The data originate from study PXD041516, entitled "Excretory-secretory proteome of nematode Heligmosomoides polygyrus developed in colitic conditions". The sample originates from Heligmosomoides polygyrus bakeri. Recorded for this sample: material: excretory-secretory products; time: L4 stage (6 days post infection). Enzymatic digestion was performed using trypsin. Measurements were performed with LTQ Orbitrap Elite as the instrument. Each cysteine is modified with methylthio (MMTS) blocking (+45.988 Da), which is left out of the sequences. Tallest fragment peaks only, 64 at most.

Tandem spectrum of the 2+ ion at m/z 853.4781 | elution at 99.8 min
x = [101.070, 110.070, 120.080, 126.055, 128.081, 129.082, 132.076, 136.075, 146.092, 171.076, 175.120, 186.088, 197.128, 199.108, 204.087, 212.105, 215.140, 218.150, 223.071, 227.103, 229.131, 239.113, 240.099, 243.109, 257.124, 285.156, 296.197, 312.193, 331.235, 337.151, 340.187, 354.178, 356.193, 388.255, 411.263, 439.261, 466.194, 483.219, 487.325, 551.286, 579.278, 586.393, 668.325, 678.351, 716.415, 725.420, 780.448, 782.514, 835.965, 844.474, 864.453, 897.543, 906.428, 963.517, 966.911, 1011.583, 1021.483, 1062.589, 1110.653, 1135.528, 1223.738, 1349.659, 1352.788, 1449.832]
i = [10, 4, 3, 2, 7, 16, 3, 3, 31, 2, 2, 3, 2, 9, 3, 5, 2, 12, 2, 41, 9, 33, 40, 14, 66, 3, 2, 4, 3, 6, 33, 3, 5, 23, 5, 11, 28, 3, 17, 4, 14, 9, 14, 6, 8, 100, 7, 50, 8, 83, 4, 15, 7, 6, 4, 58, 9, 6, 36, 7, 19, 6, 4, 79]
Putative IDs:
#1 QQPELVNDPVVVGLAK | high, 99%
Theoretical neutral mass: 1704.9410 Da
Precursor error: +0.4 ppm
Explained intensity: 82%
Backbone bonds with an ion: 12 of 15
Protein: Aldo_ket_red domain-containing protein (HPBE_LOCUS17381, A0A183G6P1)
Residues: 38-53
Species: Heligmosomoides polygyrus
Measured neutral mass: 1704.942 Da
Marked peaks: 101.07 a1; 197.13 PV internal; 199.11 PE-CO internal; 218.15 y2; 227.10 PE internal; 229.13 a2; 239.11 b2-H2O; 240.10 b2-NH3; 257.12 b2; 296.20 PVV internal; 331.24 y3; 337.15 b3-NH3; 340.19 PEL internal; 354.18 b3; 388.26 y4; 466.19 b4-NH3; 483.22 b4; 487.33 y5; 579.28 b5-NH3; 586.39 y6; 668.33 PELVND internal; 678.35 b6-NH3; 716.42 y14-H2O++; 725.42 y14++; 780.45 y15-H2O++; 782.51 y8; 844.47 prec-H2O++; 897.54 y9; 906.43 b8-H2O; 1011.58 y10; 1110.65 y11; 1223.74 y12; 1352.79 y13; 1449.83 y14